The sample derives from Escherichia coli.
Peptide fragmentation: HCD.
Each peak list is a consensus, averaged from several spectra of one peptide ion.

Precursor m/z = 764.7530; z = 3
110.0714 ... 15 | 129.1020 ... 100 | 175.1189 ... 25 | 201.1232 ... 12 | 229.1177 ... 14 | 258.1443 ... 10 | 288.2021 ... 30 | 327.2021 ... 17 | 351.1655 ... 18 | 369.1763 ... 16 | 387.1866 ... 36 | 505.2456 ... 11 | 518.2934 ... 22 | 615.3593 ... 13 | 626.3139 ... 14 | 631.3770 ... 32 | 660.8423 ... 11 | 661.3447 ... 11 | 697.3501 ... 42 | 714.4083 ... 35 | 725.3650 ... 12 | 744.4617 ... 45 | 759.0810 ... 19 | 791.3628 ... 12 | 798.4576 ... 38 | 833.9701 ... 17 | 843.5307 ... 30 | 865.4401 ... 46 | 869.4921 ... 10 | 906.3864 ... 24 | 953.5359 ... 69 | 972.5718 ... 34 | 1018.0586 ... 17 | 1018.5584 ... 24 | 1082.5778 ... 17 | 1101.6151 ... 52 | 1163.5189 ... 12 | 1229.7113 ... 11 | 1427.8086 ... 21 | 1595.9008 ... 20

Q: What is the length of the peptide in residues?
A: 21 residues long.

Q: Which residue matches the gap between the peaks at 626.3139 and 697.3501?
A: Difference 71.0362, in line with alanine (A) (residue mass 71.0371).

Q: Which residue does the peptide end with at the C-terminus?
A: It is arginine (R).

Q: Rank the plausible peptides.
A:
  KEEPAAAPAPTKEEVLLTEIR 99%

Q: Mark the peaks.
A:
mz,ion
175.1189,y1
201.1232,internal EV-CO
229.1177,internal EV
258.1443,b2
288.2021,y2
327.2021,internal PTK
369.1763,b3-H2O
387.1866,b3
518.2934,y4
615.3593,y10 2+
626.3139,b6
631.3770,y5
660.8423,b13 2+
661.3447,b13 2+ iso1
697.3501,b7
714.4083,y12 2+
725.3650,b14 2+
744.4617,y6
759.0810,parent-NH3 3+
798.4576,y14 2+
833.9701,y15 2+
843.5307,y7
865.4401,b9
869.4921,y16 2+
953.5359,y18 2+
972.5718,y8
1018.0586,y19 2+
1018.5584,y19 2+ iso1
1082.5778,y20 2+
1101.6151,y9
1229.7113,y10
1427.8086,y12
1595.9008,y14

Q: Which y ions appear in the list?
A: y1, y2, y4, y5, y6, y7, y8, y9, y10, y12, y14, y15, y16, y18, y19 and y20.

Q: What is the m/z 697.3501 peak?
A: For m/z 697.3501, the assignment is b7: the first 7 residues (KEEPAAA), charge 1+.

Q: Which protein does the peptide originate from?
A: Large-conductance mechanosensitive channel (mscL, P0A742), residues 106 to 126.

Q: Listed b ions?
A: b2, b3, b6, b7, b9, b13 and b14.